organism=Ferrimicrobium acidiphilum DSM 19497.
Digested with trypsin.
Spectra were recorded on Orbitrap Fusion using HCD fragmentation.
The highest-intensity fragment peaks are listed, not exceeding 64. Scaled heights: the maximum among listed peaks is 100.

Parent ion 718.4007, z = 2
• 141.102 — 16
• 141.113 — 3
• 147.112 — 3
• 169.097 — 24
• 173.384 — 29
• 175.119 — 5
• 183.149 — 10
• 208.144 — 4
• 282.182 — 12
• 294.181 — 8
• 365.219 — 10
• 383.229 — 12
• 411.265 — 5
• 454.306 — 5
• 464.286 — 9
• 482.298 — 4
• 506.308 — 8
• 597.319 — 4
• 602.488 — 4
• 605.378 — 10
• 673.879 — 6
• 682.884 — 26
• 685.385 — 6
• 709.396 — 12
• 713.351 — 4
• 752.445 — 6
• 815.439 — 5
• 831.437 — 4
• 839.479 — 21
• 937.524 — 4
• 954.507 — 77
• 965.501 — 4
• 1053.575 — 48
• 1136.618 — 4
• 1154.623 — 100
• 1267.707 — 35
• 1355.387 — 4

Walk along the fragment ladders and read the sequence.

Neutral precursor mass: 1434.787 Da, from m/z 718.4007 at charge 2+.

From a start of water plus a proton (19.018), the y ions read from the C-terminal end:
y1 175.119: +156.101 = R
y ion 506.308: +331.189 = an unassigned stretch
y ion 605.378: +99.070 = V
y ion 752.445: +147.067 = F
y ion 839.479: +87.034 = S
y ion 954.507: +115.028 = possibly D
y ion 1053.575: +99.068 = V
y ion 1154.623: +101.048 = T
y ion 1267.707: +113.084 = L/I
MH+ - last y ion: 168.09 = maybe A + P; order not shown

b-ion series, N-terminus onward, starting at 1.007 (a proton):
b2 169.097: +168.090 = maybe A + P; order not shown
b3 282.182: +113.085 = L/I
b4 383.229: +101.047 = T
b5 482.298: +99.069 = V
b6 597.319: +115.021 = possibly D

The steps fix [168.090 Da]LTV[115.021 Da]SFV[331.189 Da]R, where a mass stands for residues that they leave open. Read L as L or I.

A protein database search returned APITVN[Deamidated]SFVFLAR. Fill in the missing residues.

The gap of 168.090 is AP, calculated 168.090.
The gap of 115.021 is N[Deamidated], calculated 115.027.
The gap of 331.189 is FLA, calculated 331.190.
Its calculated mass is 1434.787 Da, and the precursor gives 1434.787.

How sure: very strong, 99%
Ions assigned: y1 175.119, y4 506.308, y5 605.378, y6 752.445, y7 839.479, y8 954.507, y9 1053.575, y10 1154.623, y11 1267.707, y12²⁺ 682.884, b2 169.097, b3 282.182, b4 383.229, b5 482.298, b6 597.319, y10-H2O 1136.618, y12-H2O²⁺ 673.879, b4-H2O 365.219, b5-H2O 464.286, a2 141.102, a5 454.306, parent-H2O²⁺ 709.396